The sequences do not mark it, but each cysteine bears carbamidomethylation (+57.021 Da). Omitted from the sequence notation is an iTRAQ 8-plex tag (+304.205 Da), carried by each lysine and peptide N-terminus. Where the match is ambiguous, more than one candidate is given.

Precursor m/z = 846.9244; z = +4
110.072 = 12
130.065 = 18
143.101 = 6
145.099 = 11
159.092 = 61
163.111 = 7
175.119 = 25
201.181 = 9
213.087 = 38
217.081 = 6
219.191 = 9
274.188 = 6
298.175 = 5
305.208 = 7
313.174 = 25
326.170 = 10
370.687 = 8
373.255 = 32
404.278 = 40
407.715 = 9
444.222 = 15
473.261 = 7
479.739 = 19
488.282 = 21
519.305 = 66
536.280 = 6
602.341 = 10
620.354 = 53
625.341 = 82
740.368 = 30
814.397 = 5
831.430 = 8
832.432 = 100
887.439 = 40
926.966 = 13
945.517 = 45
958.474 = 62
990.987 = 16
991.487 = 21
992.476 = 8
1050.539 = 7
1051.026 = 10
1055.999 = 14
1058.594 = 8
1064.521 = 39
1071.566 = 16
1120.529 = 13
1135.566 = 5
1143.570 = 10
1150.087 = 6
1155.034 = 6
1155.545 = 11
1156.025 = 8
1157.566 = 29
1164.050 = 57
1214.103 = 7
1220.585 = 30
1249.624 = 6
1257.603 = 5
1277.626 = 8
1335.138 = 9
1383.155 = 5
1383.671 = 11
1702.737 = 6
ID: VDTPDILSEEEYREFWIAFDHDVVR 0.99
Modifications: only the fixed ones
Calculated mass: 3383.6617 Da
Intensity explained: 85%
Precursor neutral mass: 3383.668 Da
Annotated peaks: H immonium at 110.072; W immonium at 159.092; y1 at 175.119; int PD at 213.087; int DT at 217.081; y2 at 274.188; y5²⁺ at 313.174; int PDI at 326.170; y6²⁺ at 370.687; y3 at 373.255; b1 at 404.278; y7²⁺ at 444.222; y8²⁺ at 479.739; y4 at 488.282; b2 at 519.305; y9²⁺ at 536.280; b3-H2O at 602.341; b3 at 620.354; y5 at 625.341; y6 at 740.368; b5 at 832.432; y7 at 887.439; y14²⁺ at 926.966; b6 at 945.517; y8 at 958.474; b14²⁺ at 990.987; y15²⁺ at 991.487; y16²⁺ at 1055.999; b7 at 1058.594; b15²⁺ at 1064.521; y9 at 1071.566; y17²⁺ at 1120.529; y18-H2O²⁺ at 1155.034; y18-H2O²⁺ iso1 at 1155.545; b16²⁺ at 1157.566; y18²⁺ at 1164.050; b17²⁺ at 1214.103; y19²⁺ at 1220.585; b18²⁺ at 1249.624; y22²⁺ at 1383.155

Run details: Taxonomy: Penaeus vannamei. Experimental condition: material: hepatopancreas; treatment: white spot syndrome virus infection; time: 12 h post infection. The peptides result from digestion with trypsin. The data come from Q Exactive HF.